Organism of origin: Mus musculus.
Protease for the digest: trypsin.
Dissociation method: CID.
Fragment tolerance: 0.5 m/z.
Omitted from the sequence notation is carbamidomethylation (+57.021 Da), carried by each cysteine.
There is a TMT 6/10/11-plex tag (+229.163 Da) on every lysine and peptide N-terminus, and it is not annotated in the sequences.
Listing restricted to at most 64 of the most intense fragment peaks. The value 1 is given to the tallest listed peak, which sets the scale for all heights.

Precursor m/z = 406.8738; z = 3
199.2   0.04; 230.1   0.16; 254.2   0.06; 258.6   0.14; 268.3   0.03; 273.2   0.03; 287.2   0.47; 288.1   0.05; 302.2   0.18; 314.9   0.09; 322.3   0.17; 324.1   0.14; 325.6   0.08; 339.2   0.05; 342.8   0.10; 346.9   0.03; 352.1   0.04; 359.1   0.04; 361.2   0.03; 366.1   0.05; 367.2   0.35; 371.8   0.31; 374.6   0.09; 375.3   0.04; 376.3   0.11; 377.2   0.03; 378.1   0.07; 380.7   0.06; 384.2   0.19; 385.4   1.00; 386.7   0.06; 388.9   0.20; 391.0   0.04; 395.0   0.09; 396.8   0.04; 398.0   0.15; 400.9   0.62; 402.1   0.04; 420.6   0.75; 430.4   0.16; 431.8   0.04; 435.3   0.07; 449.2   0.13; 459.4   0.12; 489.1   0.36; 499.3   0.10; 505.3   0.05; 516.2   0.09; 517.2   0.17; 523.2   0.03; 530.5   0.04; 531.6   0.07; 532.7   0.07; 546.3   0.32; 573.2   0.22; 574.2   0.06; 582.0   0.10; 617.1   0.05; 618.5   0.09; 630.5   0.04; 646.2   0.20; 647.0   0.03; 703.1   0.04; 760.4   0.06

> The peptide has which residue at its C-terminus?
Residue: arginine (R).

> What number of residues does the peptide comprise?
The peptide is 9 residues long.

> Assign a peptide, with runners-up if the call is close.
1. EASEGGHFR - almost certain, 99%

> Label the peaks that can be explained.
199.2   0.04 ?; 230.1   0.16 y3++; 254.2   0.06 ?; 258.6   0.14 y4++; 268.3   0.03 ?; 273.2   0.03 ?; 287.2   0.47 y5++; 288.1   0.05 ?; 302.2   0.18 ?; 314.9   0.09 b4-H2O++; 322.3   0.17 y2; 324.1   0.14 b4++; 325.6   0.08 ?; 339.2   0.05 ?; 342.8   0.10 ?; 346.9   0.03 ?; 352.1   0.04 ?; 359.1   0.04 b1; 361.2   0.03 ?; 366.1   0.05 ?; 367.2   0.35 ?; 371.8   0.31 b6-H2O++; 374.6   0.09 ?; 375.3   0.04 ?; 376.3   0.11 ?; 377.2   0.03 ?; 378.1   0.07 ?; 380.7   0.06 ?; 384.2   0.19 ?; 385.4   1.00 ?; 386.7   0.06 ?; 388.9   0.20 ?; 391.0   0.04 ?; 395.0   0.09 ?; 396.8   0.04 ?; 398.0   0.15 ?; 400.9   0.62 prec-H2O+++; 402.1   0.04 ?; 420.6   0.75 ?; 430.4   0.16 b2; 431.8   0.04 ?; 435.3   0.07 ?; 449.2   0.13 b7++; 459.4   0.12 y3; 489.1   0.36 a3; 499.3   0.10 b3-H2O or y4-NH3; 505.3   0.05 ?; 516.2   0.09 y4; 517.2   0.17 b3; 523.2   0.03 ?; 530.5   0.04 ?; 531.6   0.07 ?; 532.7   0.07 ?; 546.3   0.32 ?; 573.2   0.22 y5; 574.2   0.06 y5 M+1; 582.0   0.10 ?; 617.1   0.05 ?; 618.5   0.09 ?; 630.5   0.04 ?; 646.2   0.20 b4; 647.0   0.03 ?; 703.1   0.04 ?; 760.4   0.06 b6

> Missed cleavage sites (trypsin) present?
Zero missed sites.

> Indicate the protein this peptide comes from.
Contactin-associated protein like 5-1 (Cntnap5a, Q0V8T9), residues 899 to 907.

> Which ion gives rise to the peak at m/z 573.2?
m/z 573.2: y5, the last 5 residues (GGHFR), charge 1+.

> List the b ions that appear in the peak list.
b1, b2, b3, b4, b6 and b7.